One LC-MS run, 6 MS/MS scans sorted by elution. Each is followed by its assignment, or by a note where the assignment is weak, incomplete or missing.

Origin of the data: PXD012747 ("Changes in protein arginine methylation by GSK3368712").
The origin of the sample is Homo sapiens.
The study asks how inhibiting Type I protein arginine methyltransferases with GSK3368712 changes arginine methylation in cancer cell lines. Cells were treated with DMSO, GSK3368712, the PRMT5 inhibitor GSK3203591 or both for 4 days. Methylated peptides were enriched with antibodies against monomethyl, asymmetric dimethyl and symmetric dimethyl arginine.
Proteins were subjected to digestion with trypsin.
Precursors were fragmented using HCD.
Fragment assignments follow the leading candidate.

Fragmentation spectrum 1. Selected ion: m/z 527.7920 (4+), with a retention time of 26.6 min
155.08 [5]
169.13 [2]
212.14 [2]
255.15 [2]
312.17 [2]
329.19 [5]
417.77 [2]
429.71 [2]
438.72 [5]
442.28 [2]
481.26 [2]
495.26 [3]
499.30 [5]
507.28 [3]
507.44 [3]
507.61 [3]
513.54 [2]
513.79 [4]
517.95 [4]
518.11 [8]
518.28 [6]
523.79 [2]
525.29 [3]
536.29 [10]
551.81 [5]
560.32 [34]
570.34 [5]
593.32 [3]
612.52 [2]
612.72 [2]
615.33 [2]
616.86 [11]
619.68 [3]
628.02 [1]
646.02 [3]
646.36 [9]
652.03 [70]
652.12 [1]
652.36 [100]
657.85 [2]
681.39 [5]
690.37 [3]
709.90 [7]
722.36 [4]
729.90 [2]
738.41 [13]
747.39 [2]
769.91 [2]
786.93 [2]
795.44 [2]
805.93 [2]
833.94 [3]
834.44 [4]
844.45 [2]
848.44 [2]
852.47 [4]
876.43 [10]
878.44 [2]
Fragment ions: 652.36 -> y20^3 isotope, 652.03 -> y20^3, 560.32 -> y11^2, 738.41 -> y15^2, 616.86 -> y12^2, 876.43 -> b10, 536.29 -> b6, 709.90 -> y14^2, 518.28 -> b6-H2O, 551.81 -> y11-NH3^2, 499.30 -> y5, 155.08 -> b2, 681.39 -> y13^2, 438.72 -> b10^2, 570.34 -> y6, 329.19 -> y3, 513.79 -> y21^4 isotope, 852.47 -> y9, 834.44 -> b18^2 isotope, 619.68 -> y19^3, 833.94 -> b18^2, 690.37 -> b8, 495.26 -> b11^2, 442.28 -> y4, 769.91 -> b16^2, 747.39 -> b9, 312.17 -> y3-NH3, 513.54 -> y21^4, 729.90 -> y15-NH3^2, 795.44 -> y8, 615.33 -> b7-H2O, 255.15 -> y2-NH3, 786.93 -> y16^2, 429.71 -> b10-H2O^2
Leading candidate: GPPR[Methyl]GGPGGELPR[Methyl]GPQAGLGPR [85%] or another sequence or form [15%]

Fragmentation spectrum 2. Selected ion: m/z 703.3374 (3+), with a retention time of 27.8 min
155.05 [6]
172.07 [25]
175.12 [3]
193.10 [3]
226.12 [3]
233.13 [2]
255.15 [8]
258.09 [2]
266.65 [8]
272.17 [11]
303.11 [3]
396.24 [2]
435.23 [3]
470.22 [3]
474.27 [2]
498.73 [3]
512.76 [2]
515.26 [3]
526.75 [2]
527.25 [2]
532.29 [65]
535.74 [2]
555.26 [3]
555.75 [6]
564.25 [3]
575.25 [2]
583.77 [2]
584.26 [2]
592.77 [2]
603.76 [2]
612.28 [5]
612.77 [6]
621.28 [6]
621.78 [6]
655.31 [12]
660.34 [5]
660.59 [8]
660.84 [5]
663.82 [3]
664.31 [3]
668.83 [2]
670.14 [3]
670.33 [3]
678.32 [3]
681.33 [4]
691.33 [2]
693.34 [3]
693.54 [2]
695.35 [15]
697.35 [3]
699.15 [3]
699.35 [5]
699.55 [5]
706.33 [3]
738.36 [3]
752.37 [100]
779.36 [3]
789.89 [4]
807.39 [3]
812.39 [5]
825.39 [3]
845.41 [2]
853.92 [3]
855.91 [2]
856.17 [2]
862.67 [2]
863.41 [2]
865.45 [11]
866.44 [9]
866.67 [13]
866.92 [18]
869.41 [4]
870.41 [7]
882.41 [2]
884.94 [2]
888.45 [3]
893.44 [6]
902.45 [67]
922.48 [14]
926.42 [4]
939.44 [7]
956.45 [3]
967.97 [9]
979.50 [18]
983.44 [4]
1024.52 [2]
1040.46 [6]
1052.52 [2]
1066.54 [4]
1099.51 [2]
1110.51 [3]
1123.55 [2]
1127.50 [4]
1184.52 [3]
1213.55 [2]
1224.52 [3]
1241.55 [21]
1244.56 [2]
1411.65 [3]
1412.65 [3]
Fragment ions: none made
Leading candidate: no reliable match

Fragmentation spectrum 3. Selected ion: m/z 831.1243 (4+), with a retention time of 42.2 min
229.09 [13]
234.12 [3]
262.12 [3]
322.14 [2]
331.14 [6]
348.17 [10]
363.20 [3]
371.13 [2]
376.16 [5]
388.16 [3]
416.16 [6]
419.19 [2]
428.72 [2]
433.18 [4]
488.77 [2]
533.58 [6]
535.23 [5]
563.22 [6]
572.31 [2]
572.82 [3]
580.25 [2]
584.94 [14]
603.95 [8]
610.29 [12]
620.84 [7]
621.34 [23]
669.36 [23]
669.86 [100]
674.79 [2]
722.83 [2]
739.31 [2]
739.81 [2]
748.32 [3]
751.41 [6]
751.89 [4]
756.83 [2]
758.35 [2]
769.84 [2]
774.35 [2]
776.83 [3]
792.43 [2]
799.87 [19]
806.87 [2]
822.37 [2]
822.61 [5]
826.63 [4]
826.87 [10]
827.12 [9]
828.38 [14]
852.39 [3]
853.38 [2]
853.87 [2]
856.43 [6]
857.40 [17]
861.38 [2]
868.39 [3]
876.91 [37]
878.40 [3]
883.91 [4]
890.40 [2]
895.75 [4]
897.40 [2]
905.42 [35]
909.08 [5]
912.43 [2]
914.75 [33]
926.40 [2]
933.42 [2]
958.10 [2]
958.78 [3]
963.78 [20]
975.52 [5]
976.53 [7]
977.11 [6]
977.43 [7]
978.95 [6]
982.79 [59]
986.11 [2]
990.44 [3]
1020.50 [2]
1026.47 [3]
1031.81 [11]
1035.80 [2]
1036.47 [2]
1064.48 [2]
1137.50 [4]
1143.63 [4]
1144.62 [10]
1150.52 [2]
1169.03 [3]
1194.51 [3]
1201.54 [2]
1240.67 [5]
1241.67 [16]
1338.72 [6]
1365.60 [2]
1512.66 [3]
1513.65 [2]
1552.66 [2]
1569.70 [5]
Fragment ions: 876.91 -> y18^2, 905.42 -> y19^2, 914.75 -> y29^3, 963.78 -> y30^3, 799.87 -> y16^2, 857.40 -> y27^3, 584.94 -> y18^3, 828.38 -> y17^2, 229.09 -> b3, 1031.81 -> y32^3, 348.17 -> a4, 826.87 -> prec-NH3^4, 827.12 -> prec-NH3^4 isotope, 603.95 -> y19^3, 533.58 -> y16^3, 978.95 -> y20^2, 416.16 -> b5-NH3, 563.22 -> b6-NH3, 376.16 -> b4, 1569.70 -> b17, 826.63 -> prec-H2O^4, 895.75 -> y28^3, 1137.50 -> b12, 433.18 -> b5, 748.32 -> b16-NH3^2, 776.83 -> b17-NH3^2, 234.12 -> int. NF-CO, 868.39 -> y18-NH3^2, 262.12 -> int. NF, 1512.66 -> b16, 674.79 -> b15-NH3^2, 756.83 -> b16^2, 580.25 -> b6, 722.83 -> y14^2, 1552.66 -> b17-NH3, 1365.60 -> b15, 853.87 -> b19-NH3^2, 853.38 -> b19-H2O^2, 1064.48 -> y22^2
Leading candidate: GGNFGFGDSR[Dimethyl]GGGGNFGPGPGSNFR[Dimethyl]GGSDGYGSGR [30%] or another sequence or form [70%]

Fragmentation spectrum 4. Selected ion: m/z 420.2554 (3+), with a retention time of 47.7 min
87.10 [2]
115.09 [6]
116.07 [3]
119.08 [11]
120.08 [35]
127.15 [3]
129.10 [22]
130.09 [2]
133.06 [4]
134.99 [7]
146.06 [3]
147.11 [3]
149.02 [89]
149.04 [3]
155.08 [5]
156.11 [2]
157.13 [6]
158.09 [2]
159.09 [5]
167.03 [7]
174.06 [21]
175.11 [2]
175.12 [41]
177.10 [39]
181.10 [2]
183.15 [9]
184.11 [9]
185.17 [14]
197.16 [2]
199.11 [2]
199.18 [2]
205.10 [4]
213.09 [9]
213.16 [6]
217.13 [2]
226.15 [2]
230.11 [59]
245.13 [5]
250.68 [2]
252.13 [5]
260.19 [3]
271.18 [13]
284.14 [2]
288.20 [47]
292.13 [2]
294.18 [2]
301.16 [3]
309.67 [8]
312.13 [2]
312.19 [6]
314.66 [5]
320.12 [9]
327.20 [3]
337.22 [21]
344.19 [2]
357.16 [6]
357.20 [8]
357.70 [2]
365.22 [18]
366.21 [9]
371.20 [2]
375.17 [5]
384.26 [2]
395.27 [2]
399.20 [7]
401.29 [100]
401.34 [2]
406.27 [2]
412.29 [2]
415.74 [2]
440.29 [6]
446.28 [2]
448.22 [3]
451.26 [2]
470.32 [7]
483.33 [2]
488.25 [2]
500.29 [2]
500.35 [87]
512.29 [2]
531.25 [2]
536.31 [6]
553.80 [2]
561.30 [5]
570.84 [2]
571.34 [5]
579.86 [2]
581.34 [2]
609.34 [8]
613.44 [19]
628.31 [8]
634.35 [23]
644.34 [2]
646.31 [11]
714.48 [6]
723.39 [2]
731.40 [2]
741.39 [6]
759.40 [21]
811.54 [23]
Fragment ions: 401.29 -> y3, 500.35 -> y4, 288.20 -> y2, 175.12 -> y1, 811.54 -> y7, 759.40 -> b6, 613.44 -> y5, 185.17 -> int. LV-CO, 271.18 -> y2-NH3, 646.31 -> b5, 320.12 -> b2, 628.31 -> b5-H2O, 470.32 -> y8^2, 741.39 -> b6-H2O, 213.16 -> int. LV, 440.29 -> int. KPTL, 714.48 -> y6, 312.19 -> int. PTL, 314.66 -> b5-H2O^2, 159.09 -> imm W, 327.20 -> int. KPT, 448.22 -> b3, 371.20 -> b6-H2O^2, 250.68 -> y4^2, 292.13 -> a2, 226.15 -> int. KP, 294.18 -> int. PTL-H2O, 384.26 -> y3-NH3, 199.11 -> int. PT, 406.27 -> y7^2, 181.10 -> int. PT-H2O, 570.84 -> y9-NH3^2, 158.09 -> y1-NH3, 731.40 -> a6, 483.33 -> y4-NH3
Leading candidate: TW[Dioxidation]KPTLVILR [90%]

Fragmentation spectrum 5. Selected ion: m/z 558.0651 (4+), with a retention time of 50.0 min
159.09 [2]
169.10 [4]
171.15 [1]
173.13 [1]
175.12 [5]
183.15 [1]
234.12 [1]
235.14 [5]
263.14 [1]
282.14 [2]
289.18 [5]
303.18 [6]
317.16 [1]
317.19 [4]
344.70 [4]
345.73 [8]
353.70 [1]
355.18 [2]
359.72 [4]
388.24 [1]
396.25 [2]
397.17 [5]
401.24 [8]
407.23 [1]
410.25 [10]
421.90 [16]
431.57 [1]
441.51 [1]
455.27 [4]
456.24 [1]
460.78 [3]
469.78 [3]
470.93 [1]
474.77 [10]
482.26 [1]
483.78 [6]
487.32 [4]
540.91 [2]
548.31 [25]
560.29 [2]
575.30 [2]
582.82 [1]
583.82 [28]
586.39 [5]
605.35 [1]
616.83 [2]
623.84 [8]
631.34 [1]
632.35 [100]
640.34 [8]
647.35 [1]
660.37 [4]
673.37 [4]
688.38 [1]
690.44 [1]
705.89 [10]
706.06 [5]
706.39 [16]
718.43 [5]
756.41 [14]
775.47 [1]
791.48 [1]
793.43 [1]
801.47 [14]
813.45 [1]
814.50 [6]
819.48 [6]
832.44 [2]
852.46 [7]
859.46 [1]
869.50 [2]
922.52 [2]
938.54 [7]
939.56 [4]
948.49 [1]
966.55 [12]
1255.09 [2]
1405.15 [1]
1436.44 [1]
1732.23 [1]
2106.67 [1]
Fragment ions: 632.35 -> y11^2, 583.82 -> y10^2, 548.31 -> y9^2, 421.90 -> y11^3, 706.39 -> y12^2 isotope, 756.41 -> y13^2, 801.47 -> b7-H2O, 966.55 -> b8, 705.89 -> y12^2, 410.25 -> b7^2, 474.77 -> b8-H2O^2, 401.24 -> b7-H2O^2, 640.34 -> y6, 623.84 -> y11-NH3^2, 483.78 -> b8^2, 303.18 -> b5^2, 819.48 -> b7, 718.43 -> b6, 175.12 -> y1, 706.06 -> y18^3, 317.19 -> y3, 359.72 -> b6^2, 660.37 -> y17^3, 455.27 -> y8^2, 169.10 -> int. PA, 159.09 -> imm W, 355.18 -> int. PAW, 605.35 -> b5, 470.93 -> y12^3, 793.43 -> y7-NH3, 263.14 -> y5-H2O^2, 690.44 -> a6, 791.48 -> a7
Leading candidate: LHR[Methyl]SPLTFPAWVR[Methyl]PPEAAR [85%] or another sequence or form [15%]

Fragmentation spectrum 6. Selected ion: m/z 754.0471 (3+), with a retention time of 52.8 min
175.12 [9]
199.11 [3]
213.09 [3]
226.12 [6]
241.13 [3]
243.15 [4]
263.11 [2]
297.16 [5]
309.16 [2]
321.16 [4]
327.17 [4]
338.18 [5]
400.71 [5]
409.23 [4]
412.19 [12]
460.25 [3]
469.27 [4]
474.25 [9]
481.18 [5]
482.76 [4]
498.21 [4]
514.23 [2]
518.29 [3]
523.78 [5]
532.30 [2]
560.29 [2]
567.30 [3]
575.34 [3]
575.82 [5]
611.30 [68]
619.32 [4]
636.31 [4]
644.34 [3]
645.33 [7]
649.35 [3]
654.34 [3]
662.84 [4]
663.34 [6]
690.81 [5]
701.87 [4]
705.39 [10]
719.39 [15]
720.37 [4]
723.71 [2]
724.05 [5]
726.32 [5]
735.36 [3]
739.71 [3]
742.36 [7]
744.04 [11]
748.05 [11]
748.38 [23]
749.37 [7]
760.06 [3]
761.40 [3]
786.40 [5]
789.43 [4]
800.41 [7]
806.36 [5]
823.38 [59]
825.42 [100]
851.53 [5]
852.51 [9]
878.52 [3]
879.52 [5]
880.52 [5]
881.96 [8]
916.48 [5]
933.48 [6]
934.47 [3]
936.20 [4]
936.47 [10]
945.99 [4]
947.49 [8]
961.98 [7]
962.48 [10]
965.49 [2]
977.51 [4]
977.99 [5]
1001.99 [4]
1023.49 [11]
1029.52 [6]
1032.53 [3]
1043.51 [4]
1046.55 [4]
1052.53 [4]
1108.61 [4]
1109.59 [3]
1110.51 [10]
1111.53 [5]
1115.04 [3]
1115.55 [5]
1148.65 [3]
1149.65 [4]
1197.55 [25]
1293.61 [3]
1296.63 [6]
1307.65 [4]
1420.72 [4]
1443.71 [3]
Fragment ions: 825.42 -> b15^2, 611.30 -> y4, 823.38 -> y6, 1197.55 -> y10, 748.38 -> prec-NH3^3, 719.39 -> b13^2, 412.19 -> y6^2, 1023.49 -> y8, 748.05 -> prec-H2O^3, 1110.51 -> y9, 936.47 -> y7, 962.48 -> b17^2 isotope, 175.12 -> y1, 474.25 -> b8-NH3^2, 947.49 -> b8-NH3, 881.96 -> b16^2, 961.98 -> b17^2, 800.41 -> b7-NH3, 663.34 -> b12^2 isotope, 1296.63 -> y11, 726.32 -> y5, 400.71 -> b7-NH3^2, 523.78 -> b9-NH3^2, 575.82 -> b10^2, 481.18 -> y3-NH3, 806.36 -> y6-NH3, 338.18 -> y2, 619.32 -> b11^2, 498.21 -> y3, 1043.51 -> b18^2, 662.84 -> b12^2, 1046.55 -> b9-NH3, 1420.72 -> b13-NH3, 1307.65 -> b12-NH3, 321.16 -> y2-NH3, 482.76 -> b8^2, 1001.99 -> y17^2, 409.23 -> b7^2, 243.15 -> b4^2, 213.09 -> int. PD, 654.34 -> b12-NH3^2, 567.30 -> b10-NH3^2, 241.13 -> b2-NH3, 1443.71 -> y12, 532.30 -> b9^2
Leading candidate: SR[Methyl]GR[Methyl]GFQFVSSSLPDIC[Carbamidomethyl]YR [85%] or another sequence or form [15%]